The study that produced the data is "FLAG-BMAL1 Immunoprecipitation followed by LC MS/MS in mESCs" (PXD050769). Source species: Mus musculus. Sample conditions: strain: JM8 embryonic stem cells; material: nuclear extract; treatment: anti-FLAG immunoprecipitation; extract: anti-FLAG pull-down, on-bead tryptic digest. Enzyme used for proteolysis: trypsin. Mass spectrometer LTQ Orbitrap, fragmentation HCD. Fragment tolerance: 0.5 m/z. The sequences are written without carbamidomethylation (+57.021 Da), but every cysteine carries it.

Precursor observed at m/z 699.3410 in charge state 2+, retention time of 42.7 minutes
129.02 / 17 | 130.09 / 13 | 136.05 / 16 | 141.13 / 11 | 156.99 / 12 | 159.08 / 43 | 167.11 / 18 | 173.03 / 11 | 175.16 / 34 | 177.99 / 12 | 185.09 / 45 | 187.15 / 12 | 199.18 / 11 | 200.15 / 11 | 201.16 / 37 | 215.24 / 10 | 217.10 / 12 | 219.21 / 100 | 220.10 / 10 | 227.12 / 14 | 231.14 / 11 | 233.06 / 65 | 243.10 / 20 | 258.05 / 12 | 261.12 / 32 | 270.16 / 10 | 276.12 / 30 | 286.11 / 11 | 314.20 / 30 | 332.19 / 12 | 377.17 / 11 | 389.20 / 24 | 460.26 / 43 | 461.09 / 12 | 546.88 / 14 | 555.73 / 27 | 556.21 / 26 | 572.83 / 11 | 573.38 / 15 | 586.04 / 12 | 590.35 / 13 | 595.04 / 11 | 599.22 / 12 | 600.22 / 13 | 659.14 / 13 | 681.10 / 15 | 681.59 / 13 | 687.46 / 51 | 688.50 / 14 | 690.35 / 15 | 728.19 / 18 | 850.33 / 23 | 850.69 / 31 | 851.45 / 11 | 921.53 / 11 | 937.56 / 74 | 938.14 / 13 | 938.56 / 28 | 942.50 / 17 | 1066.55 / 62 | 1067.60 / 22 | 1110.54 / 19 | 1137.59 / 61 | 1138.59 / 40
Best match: EMAESYNIAITR (0.99)
Formula: C59H96N16O21S | Mass error: +1.3 ppm | Share of listed intensity explained: 45% | Cleavages seen: 9 of 11 | Protein: Little elongation complex subunit 1 (Ice1, E9Q286) | Taxon: Mus musculus | Stretches of unproven order: E1-M2, S5-Y6
Annotated peaks: 136.05 (imm. Y), 175.16 (y1), 233.06 (a2), 243.10 (b2-H2O), 261.12 (b2), 276.12 (y2), 314.20 (b3-H2O), 332.19 (b3), 389.20 (y3), 460.26 (y4), 573.38 (y5), 687.46 (y6), 688.50 (y6 13C), 690.35 (prec-H2O 2+), 937.56 (y8), 1066.55 (y9), 1067.60 (y9 13C), 1137.59 (y10), 1138.59 (y10 13C)